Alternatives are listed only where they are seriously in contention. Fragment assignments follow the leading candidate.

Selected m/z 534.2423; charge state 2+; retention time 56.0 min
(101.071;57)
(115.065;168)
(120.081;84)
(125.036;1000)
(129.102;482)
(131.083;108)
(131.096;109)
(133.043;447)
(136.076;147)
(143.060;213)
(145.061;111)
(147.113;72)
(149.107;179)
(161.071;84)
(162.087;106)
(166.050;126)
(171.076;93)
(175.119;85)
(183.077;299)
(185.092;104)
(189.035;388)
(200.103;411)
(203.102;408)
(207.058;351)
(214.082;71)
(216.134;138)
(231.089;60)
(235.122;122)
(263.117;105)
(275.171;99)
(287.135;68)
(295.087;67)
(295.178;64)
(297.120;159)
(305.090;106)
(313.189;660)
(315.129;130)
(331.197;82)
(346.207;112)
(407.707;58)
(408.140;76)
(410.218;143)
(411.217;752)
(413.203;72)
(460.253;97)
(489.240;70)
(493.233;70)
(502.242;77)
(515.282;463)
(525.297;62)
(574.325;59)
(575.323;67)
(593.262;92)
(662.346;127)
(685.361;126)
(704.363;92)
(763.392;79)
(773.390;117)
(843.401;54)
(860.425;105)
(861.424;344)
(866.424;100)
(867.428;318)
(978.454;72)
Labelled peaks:
- 203.102: y2 +PS
- 331.197: y3 +K
- 515.282: y5 +PS
- 662.346: y6 +F
- 763.392: y7 +T
- 145.061: b2 +SG
- 305.090: b3 +C(cam)
- 185.092: y2-H2O
- 313.189: y3-H2O
- 120.081: F immonium
- 133.043: C(cam) immonium
Best candidate: SGC(cam)TFPSKPS
Conf.: 0.99
Lower-ranked matches: none
Calculated mass: 1066.4753 Da
Explained intensity: 23%
Bonds covered: 6 of 9
Protein match: Adenosine kinase (ADK, O49923)
Protein's organism: Physcomitrium patens
Peptide ends: one end was not made by the enzyme

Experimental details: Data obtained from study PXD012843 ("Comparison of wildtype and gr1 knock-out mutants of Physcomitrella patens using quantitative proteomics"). Sample origin: Physcomitrium patens. The sample: material: protonema; treatment: high light; time: 1 h; mixed genotypes: wild type background (plastid roGFP2 sensor line) and gr1 knockout. Protein cleavage by trypsin. Run on Q Exactive, fragmented with HCD.